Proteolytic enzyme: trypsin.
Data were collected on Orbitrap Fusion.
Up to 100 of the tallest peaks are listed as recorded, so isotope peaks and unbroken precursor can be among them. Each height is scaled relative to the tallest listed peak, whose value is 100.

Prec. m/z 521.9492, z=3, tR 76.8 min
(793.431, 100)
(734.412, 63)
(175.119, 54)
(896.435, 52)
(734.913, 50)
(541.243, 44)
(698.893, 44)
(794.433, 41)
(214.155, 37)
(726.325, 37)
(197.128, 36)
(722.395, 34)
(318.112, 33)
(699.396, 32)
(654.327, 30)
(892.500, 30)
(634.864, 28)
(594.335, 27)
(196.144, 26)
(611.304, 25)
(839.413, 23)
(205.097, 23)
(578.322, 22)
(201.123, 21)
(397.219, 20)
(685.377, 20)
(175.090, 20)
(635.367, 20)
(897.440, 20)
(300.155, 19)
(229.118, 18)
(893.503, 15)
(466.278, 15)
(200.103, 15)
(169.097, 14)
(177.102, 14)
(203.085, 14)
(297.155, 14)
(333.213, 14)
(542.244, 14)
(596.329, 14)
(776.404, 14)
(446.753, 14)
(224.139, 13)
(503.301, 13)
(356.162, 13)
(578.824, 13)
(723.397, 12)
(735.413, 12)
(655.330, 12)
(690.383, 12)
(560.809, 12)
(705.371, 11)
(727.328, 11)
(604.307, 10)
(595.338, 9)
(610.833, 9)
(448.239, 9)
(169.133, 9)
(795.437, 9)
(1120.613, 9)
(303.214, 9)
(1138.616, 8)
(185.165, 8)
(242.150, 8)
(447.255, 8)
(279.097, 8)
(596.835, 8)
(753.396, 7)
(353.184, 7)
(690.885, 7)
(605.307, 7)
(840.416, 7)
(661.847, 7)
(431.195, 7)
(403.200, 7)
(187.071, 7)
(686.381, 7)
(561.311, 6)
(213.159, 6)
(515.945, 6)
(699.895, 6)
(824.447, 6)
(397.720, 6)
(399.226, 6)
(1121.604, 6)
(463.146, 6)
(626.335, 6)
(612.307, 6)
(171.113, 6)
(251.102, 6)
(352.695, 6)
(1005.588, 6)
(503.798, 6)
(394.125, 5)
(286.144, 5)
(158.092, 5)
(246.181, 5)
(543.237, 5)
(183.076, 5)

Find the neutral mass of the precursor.
(m/z − 1.00728) × 3 = 1562.826 Da.

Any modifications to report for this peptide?
Modifications to report: none.

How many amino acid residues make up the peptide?
Length: 13 residues.

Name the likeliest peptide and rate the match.
QIMADLVAQQYKR
ID confidence: 0.99
Could also be: none

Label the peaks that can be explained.
793.43 = y(6)+; 175.12 = y(1)+; 541.24 = b(5)-H2O+; 794.43 = y(6)+ M+1; 214.16 = a(2)+; 722.40 = y(5)+; 318.11 = internal-MAD; 654.33 = b(6)-H2O+; 892.50 = y(7)+; 594.34 = y(4)+; 201.12 = internal-DL-CO; 397.22 = y(6)++; 175.09 = internal-MA-CO; 300.16 = internal-ADL; 229.12 = internal-DL; 893.50 = y(7)+ M+1; 466.28 = y(3)+; 200.10 = internal-AQ; 203.09 = internal-MA; 542.24 = b(5)-H2O+ M+1; 596.33 = y(10)++; 776.40 = y(6)-NH3+; 446.75 = y(7)++; 224.14 = b(2)-H2O+; 356.16 = b(3)-NH3+; 723.40 = y(5)+ M+1; 655.33 = b(6)-H2O+ M+1; 560.81 = y(9)++; 705.37 = y(5)-NH3+; 595.34 = y(4)+ M+1; 795.44 = y(6)+ M+2; 1120.61 = y(9)+; 303.21 = y(2)+; 185.17 = internal-LV-CO; 242.15 = b(2)+; 447.26 = y(7)++ M+1; 596.84 = y(10)++ M+1; 753.40 = b(7)-H2O+; 353.18 = y(5)-NH3++; 661.85 = y(11)++; 431.20 = internal-IMAD; 187.07 = internal-AD; 561.31 = y(9)++ M+1; 213.16 = internal-LV; 515.95 = precursor-H2O+++; 397.72 = y(6)++ M+1; 399.23 = internal-ADLV; 171.11 = internal-VA; 1005.59 = y(8)+; 158.09 = y(1)-NH3+

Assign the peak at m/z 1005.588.
The peak at m/z 1005.588 comes from y(8)+, that is, the last 8 residues (LVAQQYKR), charge 1+.